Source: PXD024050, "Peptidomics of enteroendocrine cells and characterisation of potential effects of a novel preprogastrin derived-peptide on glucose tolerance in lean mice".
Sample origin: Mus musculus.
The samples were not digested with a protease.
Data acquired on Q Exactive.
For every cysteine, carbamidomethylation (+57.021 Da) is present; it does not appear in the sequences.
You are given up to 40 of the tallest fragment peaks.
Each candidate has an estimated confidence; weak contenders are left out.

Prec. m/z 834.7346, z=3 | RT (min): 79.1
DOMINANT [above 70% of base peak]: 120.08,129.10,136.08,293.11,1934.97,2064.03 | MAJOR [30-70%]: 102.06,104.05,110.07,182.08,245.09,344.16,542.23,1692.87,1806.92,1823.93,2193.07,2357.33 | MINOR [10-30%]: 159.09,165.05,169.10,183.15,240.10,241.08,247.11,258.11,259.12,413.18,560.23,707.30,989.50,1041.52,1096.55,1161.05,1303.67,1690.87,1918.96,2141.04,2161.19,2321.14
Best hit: [+42.0106]-AMVSEFLKQARFLENQEQEY
How sure: 99%
Modified residues: acetylation on the N-terminus
Elemental formula: C111H168N28O36S
Intensity explained: 67%
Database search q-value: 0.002
Source protein: Annexin A1 (Anxa1, P10107)
Protein positions: 2-21
Taxon: Mus musculus
Order taken from the database: A1-M2, S4-E5, L7-R11, F12-E14
Identified fragments: 182.08 [y1]; 245.09 [b2]; 344.16 [b3]; 560.23 [b5]; 707.30 [b6]; 1303.67 [b11]; 1692.87 [b14]; 1806.92 [b15]; 1934.97 [b16]; 2064.03 [b17]; 1096.55 [b18^2+]; 2321.14 [b19]; 1161.05 [b19^2+]; 293.11 [y2-H2O]; 2141.04 [y17-H2O]; 413.18 [b4-H2O]; 542.23 [b5-H2O]; 240.10 [int. QE-H2O]; 258.11 [int. QE]; 102.06 [imm. E]; 104.05 [imm. M]; 120.08 [imm. F]; 136.08 [imm. Y]